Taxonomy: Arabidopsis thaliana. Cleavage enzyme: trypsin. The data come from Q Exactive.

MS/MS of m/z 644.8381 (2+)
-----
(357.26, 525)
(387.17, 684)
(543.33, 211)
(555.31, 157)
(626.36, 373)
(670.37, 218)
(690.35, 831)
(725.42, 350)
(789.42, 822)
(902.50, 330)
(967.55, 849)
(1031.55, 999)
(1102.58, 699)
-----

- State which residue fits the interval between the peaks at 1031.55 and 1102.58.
  The interval measures 71.03 and matches alanine (A), residue mass 71.04.

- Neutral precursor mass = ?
  1287.662 Da. Working: subtract the proton mass 1.00728 from the m/z, then multiply by 2.

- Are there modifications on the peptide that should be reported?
  Yes. Modification(s): oxidation on M8.

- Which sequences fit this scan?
  WAELVADM(+15.99)PLK
Conf.: very high, 98%

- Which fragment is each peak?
  y3 at 357.26; y6 at 690.35; y7 at 789.42; y8 at 902.50; y9 at 1031.55; y10 at 1102.58; b3 at 387.17; b6 at 670.37; y6-64 at 626.36; y7-64 at 725.42; y9-64 at 967.55

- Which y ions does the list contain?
  y3, y6, y7, y8, y9 and y10.

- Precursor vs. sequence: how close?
  The error is +6.5 ppm, given a calculated m/z of 644.8339.

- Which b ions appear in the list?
  b3 and b6.

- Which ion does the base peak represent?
  m/z 1031.55 is due to y9, that is, the last 9 residues (ELVADMPLK), charge 1+.